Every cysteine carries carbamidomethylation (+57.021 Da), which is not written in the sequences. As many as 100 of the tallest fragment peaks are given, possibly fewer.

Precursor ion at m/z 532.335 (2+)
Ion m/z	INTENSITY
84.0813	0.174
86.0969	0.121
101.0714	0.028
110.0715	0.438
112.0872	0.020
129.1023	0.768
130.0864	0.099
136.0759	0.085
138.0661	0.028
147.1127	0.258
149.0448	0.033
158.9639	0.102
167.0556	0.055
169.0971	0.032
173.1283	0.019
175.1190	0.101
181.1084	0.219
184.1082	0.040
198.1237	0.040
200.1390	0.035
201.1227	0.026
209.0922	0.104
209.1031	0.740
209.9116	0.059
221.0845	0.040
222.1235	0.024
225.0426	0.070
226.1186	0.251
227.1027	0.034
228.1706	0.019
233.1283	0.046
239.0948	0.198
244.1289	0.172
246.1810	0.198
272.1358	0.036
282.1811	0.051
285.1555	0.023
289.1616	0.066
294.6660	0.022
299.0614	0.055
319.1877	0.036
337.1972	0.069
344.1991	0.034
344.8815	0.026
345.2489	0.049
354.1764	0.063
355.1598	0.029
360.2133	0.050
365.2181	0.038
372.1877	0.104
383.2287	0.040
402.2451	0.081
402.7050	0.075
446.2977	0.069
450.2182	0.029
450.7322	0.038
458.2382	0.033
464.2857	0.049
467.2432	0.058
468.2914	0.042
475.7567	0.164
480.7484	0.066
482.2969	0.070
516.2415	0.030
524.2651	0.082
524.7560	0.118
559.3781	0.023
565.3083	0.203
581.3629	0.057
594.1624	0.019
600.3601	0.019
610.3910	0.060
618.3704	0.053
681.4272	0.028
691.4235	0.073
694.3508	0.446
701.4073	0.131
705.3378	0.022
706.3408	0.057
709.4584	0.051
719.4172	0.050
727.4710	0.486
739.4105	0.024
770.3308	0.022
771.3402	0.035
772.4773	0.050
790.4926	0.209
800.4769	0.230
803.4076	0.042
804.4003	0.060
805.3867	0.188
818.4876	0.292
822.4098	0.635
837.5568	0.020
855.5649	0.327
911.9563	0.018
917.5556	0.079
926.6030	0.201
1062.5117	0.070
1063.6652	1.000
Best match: HAKPAITVVK - 0.99
PTMs: none
Formula: C49H86N14O12
Intensity explained: 58%
Species: Candidatus Nitrosocaldus
Order taken from the database: P4-A5
Peak identities: 84.0813 = immonium K-17 | 86.0969 = immonium L/I | 110.0715 = immonium H | 129.1023 = y1-18 | 130.0864 = y1-17 | 147.1127 = y1 | 181.1084 = a2 | 209.1031 = b2 | 228.1706 = y2-18 | 246.1810 = y2 | 282.1811 = int(PAI) | 319.1877 = b3-18 | 337.1972 = b3 | 345.2489 = y3 | 360.2133 = b7^2+ | 383.2287 = int(PAIT) | 446.2977 = y4 | 482.2969 = int(PAITV) | 559.3781 = y5 | 581.3629 = int(PAITVV) | 600.3601 = b6-18 | 618.3704 = b6 | 691.4235 = a7 | 701.4073 = b7-18 | 709.4584 = y7-18 | 719.4172 = b7 | 727.4710 = y7 | 790.4926 = a8 | 800.4769 = b8-18 | 818.4876 = b8 | 837.5568 = y8-18 | 855.5649 = y8 | 917.5556 = b9 | 926.6030 = y9 | 1063.6652 = p

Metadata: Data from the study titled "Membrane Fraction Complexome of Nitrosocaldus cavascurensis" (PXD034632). Sample species: Candidatus Nitrosocaldus cavascurensis. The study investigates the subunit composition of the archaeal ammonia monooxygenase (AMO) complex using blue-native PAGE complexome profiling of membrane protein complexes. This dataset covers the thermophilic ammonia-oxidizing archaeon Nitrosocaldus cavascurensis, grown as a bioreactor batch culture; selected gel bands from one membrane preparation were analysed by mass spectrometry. Conditions of this sample: material: cell membrane fraction; medium: freshwater medium with 1 mM ammonium chloride and 1 mM pyruvate; setting: bioreactor batch culture at 68 °C, pH 7.0; extract: n-dodecyl-beta-D-maltoside solubilized membrane proteins, blue-native PAGE gel bands. Protease: trypsin. Measured on Q Exactive HF. Note that fragments of known charge are reported as if singly charged.